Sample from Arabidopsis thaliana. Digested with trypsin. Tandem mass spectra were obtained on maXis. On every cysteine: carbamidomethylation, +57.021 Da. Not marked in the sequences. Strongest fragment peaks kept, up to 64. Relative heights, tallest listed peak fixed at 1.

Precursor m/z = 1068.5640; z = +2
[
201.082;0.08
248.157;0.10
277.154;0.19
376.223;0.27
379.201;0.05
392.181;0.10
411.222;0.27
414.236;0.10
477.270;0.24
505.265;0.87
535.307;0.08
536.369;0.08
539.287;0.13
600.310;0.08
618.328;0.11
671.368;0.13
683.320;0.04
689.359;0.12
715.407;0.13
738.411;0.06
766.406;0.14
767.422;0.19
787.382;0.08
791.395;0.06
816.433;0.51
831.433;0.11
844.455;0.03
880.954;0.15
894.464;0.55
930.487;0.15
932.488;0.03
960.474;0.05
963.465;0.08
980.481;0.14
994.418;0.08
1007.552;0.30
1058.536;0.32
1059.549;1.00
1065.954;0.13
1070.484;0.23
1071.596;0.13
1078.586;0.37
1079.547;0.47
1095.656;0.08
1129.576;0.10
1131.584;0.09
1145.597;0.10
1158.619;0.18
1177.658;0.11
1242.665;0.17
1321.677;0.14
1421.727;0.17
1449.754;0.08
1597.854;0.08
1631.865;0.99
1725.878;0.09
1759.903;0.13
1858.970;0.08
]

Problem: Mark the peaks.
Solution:
ion	m/z
y3	411.222
y4	539.287
y6	766.406
y7	894.464
y8	1007.552
y9	1078.586
y10	1177.658
y12	1421.727
y14	1631.865
y14++	816.433
y15++	880.954
y16++	930.487
b2	277.154
b3	376.223
b4	505.265
b6	715.407
b9	1058.536
b10	1129.576
b11	1242.665
b14	1597.854
a4	477.270
precursor-H2O++	1059.549

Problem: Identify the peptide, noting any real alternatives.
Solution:
1. YLVEPIDEVAIQNLQTYK (prob. 99%)

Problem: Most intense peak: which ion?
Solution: m/z 1059.549, ion precursor-H2O++, the whole peptide after loss of water.

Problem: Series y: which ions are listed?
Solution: y3, y4, y6, y7, y8, y9, y10, y12, y14, y15 and y16.

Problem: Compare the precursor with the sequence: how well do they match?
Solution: The expected m/z is 1068.5648, making the error -0.7 ppm.

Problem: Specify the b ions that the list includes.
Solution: b2, b3, b4, b6, b9, b10, b11 and b14.